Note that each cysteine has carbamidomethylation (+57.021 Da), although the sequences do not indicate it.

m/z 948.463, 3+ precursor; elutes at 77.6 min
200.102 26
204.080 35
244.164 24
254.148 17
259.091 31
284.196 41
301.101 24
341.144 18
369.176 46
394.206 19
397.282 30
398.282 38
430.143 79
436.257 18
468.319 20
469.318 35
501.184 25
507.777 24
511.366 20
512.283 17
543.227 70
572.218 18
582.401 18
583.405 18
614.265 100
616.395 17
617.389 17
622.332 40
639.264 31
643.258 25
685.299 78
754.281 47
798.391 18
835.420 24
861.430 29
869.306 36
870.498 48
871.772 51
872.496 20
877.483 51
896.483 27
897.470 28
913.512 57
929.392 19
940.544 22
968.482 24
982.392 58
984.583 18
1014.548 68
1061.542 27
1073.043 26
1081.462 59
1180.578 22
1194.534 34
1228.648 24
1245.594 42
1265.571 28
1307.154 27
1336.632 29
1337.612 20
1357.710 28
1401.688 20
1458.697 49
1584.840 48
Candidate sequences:
#1 CAPGVDVCTEAVGAVETIHGQFSLAVR 60%
Observed mass: 2842.367 Da
Ions assigned: 1014.548 (y9) | 877.483 (y8) | 1584.840 (y15) | 204.080 (a2) | 1357.710 (y12) | 1073.043 (y20 2+) | 507.777 (y9 2+)

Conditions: The sample material stems from Homo sapiens. Sample details: material: saliva. The sample was digested using trypsin. Instrument: Q Exactive; fragmentation: HCD.